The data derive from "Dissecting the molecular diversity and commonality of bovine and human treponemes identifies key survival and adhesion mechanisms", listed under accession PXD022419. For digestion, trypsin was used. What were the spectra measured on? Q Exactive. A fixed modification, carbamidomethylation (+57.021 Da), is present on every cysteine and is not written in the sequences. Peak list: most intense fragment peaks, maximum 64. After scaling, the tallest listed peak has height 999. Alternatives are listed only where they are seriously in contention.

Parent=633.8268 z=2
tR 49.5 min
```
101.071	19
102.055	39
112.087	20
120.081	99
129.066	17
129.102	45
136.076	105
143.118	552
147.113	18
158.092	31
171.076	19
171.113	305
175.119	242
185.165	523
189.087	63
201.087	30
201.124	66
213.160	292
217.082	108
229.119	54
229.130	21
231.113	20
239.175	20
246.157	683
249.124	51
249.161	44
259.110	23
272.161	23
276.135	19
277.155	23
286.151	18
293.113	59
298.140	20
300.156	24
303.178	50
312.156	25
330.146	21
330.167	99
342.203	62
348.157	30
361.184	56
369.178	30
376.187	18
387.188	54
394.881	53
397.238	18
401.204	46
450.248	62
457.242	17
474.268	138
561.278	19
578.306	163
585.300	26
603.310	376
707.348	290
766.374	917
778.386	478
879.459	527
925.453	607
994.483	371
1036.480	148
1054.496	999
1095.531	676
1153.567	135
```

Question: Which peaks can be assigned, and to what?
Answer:
Q immonium: 101.071
E immonium: 102.055
R-17 immonium: 112.087
F immonium: 120.081
y1-17: 158.092
y1: 175.119
a2: 185.165
internal-AE: 201.087
internal-VE-28: 201.124
b2: 213.160
internal-VE: 229.119
internal-QF: 276.135
y2-17: 286.151
y2: 303.178
internal-EFA-18: 330.146
b3: 342.203
internal-EFA: 348.157
internal-VEF: 376.187
y3: 450.248
y4-17: 561.278
y4: 578.306
y5: 707.348
y6: 778.386
y7: 925.453
y8-18: 1036.480
y8: 1054.496
y9: 1153.567

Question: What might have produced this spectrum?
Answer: IVEFAEQFQR
Match probability: 0.99
Next best: -
Another precursor seems to contribute: AVTDLYEIDAR (2+, m/z 633.32): b2 171.113, y2 246.157, b3 272.161, y3 361.184, b4 387.188, y4 474.268, y5 603.310, y6 766.374, y7 879.459, y8 994.483, y9 1095.531